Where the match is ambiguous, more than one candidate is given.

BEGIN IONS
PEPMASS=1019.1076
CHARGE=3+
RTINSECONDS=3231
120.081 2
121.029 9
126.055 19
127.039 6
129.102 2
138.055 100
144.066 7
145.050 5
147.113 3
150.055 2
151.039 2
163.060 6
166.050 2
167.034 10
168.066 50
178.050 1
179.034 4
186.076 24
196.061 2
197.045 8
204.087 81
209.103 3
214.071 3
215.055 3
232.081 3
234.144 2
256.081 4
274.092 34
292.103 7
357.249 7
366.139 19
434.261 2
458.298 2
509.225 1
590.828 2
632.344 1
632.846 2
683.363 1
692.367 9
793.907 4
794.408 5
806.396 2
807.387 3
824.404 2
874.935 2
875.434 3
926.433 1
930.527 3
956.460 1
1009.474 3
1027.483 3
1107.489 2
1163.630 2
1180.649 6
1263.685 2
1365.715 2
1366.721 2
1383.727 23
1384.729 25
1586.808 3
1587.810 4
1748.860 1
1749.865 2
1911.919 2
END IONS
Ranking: {"HAN[+1872.6505]WTLTPLK picked at isotope +2": "probable, 90%"}
PTMs: an N-glycan of composition HexNAc3Hex6NeuAc1 on N3; Share of listed intensity explained: 78%; Bond coverage: 5 of 9; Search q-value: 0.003; Measured neutral mass: 3054.301 Da (M+2 peak)
Matched peaks: y1-H2O at 129.10; HexNAc fragment at 138.06; HexNAc fragment at 144.07; y1 at 147.11; HexNAc-2H2O at 168.07; HexNAc-H2O at 186.08; HexNAc at 204.09; b2 at 209.10; NeuAc-H2O at 274.09; NeuAc at 292.10; y3 at 357.25; HexHexNAc at 366.14; y4 at 458.30; b4 at 509.23; Y0²⁺ at 590.83; Y1²⁺ at 692.37; Y2²⁺ at 793.91; Y2²⁺ iso1 at 794.41; b7-H2O at 806.40; b7 at 824.40; Y3²⁺ at 874.94; Y3²⁺ iso1 at 875.43; Y0 at 1180.65; Y1 at 1383.73; Y1 iso1 at 1384.73; Y2 at 1586.81; Y2 iso1 at 1587.81; Y3 at 1748.86; Y3 iso1 at 1749.87

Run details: Digest: trypsin. Acquired on Q Exactive.